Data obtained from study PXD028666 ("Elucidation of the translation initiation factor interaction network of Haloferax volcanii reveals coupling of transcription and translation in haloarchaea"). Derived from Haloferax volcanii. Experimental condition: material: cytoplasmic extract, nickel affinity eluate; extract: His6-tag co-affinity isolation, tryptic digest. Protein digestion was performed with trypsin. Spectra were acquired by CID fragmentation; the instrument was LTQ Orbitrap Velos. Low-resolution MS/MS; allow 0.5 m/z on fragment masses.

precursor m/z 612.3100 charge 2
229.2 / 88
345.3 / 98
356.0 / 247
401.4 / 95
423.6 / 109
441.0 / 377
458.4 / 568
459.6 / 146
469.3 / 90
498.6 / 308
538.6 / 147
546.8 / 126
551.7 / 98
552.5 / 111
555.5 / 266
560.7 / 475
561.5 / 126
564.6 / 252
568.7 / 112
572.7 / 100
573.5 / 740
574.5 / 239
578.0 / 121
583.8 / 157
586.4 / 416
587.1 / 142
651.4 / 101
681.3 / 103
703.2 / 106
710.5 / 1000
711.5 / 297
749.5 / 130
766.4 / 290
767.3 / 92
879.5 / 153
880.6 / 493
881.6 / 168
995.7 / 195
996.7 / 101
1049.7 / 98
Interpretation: NNDGLHDLGIR (0.99)
Monoisotopic mass: 1222.6054 Da; Precursor error: -0.0 ppm; Species: Haloferax volcanii; Observed mass: 1222.605 Da; Residues the ladder does not order: G4-L5, G9-I10
Fragment assignments:
| m/z | ion |
|---|---|
| 229.2 | b(2) |
| 345.3 | y(3) |
| 356.0 | y(6)++ |
| 441.0 | y(8)++ |
| 458.4 | y(4) |
| 459.6 | y(4) isotope |
| 498.6 | y(9)++ |
| 555.5 | y(10)++ or y(5)-H2O |
| 573.5 | y(5) |
| 574.5 | y(5) isotope |
| 651.4 | b(6) |
| 710.5 | y(6) |
| 711.5 | y(6) isotope |
| 749.5 | b(7)-NH3 |
| 766.4 | b(7) |
| 767.3 | b(7) isotope |
| 879.5 | b(8) |
| 880.6 | y(8) |
| 881.6 | y(8) isotope |
| 995.7 | y(9) |
| 996.7 | y(9) isotope |
| 1049.7 | b(10) |